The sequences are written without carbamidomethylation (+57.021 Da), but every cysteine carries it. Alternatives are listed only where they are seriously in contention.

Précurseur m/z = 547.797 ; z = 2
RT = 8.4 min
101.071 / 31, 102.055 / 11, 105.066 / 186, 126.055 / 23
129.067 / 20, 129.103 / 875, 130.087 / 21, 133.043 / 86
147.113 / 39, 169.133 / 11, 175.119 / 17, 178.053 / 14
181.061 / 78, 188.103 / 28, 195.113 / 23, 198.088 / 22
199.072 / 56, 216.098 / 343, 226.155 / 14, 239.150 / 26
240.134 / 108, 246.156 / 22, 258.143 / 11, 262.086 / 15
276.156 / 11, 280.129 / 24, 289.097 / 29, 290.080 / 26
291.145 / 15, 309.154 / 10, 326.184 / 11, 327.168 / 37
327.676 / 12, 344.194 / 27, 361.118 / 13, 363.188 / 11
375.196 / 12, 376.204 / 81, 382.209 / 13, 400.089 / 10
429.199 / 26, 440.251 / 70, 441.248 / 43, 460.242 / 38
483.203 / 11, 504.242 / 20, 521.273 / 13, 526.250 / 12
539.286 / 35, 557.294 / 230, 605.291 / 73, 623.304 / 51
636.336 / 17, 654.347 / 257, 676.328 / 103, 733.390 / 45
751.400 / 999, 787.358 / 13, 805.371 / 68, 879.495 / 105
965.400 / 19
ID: SQKPPPPSEK
ID confidence: near certain
Mods: none | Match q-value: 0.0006 | Measured neutral mass: 1093.579 Da | Specificity: one end was not made by the enzyme
Peak assignments:
immonium Q	101.071
immonium E	102.055
y1-H2O	129.103
y1-NH3	130.087
y1	147.113
a2	188.103
int PP	195.113
b2-H2O	198.088
b2-NH3	199.072
b2	216.098
int KP	226.155
y2-H2O	258.143
y2	276.156
b3-H2O	326.184
b3-NH3	327.168
y6^2	327.676
b3	344.194
y3	363.188
y7^2	376.204
y8^2	440.251
b4	441.248
y4	460.242
b5-NH3	521.273
parent-NH3^2	539.286
y5	557.294
int PPPPSE	605.291
y6-H2O	636.336
y6	654.347
y7-H2O	733.390
y7	751.400
y8	879.495

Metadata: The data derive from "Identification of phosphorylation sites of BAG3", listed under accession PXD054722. In terms of species, the sample is from Homo sapiens. Experimental condition: strain: HEK293; material: cells; genotype: BAG3-FLAG + empty Myc vector; extract: anti-FLAG immunoprecipitate, BAG3 gel band, trypsin digest. Digest: trypsin. Fragment spectra were generated by HCD and measured on Q Exactive.